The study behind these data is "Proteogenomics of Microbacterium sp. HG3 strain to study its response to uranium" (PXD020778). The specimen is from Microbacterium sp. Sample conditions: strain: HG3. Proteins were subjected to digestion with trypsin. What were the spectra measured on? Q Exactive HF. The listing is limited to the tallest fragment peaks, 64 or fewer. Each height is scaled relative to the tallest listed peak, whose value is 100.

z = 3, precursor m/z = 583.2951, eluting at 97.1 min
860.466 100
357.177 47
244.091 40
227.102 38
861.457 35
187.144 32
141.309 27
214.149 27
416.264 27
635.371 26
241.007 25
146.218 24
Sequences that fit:
1) GETLDQLMPEAFAAVR (confidence 0.60)
Observed mass: 1746.863 Da
Ion assignments: internal LDQ = 357.177, y4 = 416.264, y8 = 860.466